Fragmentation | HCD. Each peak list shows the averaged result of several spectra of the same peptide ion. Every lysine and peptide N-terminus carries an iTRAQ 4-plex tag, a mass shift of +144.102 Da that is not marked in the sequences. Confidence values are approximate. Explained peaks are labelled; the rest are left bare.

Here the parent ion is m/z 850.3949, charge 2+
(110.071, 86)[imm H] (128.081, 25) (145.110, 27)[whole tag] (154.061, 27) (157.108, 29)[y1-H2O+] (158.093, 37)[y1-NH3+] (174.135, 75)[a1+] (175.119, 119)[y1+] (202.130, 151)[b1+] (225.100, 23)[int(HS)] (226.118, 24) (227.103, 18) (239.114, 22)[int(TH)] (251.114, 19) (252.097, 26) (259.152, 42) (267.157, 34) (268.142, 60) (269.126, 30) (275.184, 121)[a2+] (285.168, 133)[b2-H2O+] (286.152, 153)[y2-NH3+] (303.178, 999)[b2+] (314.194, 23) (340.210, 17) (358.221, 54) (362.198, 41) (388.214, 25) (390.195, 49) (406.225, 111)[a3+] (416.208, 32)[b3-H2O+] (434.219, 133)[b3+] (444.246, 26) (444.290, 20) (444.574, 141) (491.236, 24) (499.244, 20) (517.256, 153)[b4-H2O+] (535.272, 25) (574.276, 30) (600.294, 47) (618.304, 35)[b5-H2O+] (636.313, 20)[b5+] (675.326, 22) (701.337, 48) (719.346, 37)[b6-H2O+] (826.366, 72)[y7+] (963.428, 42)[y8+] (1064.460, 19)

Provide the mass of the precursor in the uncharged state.
First m/z − 1.00728, then × 2: 1698.775 Da.

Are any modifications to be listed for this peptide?
No, nothing to report.

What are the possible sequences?
GTMTTTHSYTGDQR (99%)

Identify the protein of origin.
Glyceraldehyde-3-phosphate dehydrogenase GAPA1, chloroplastic (GAPA1, P25856), residues 234 to 247; the same sequence is also encoded elsewhere (other genes: 2).

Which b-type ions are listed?
b1, b2, b3 and b5.

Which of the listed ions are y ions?
y1, y7 and y8.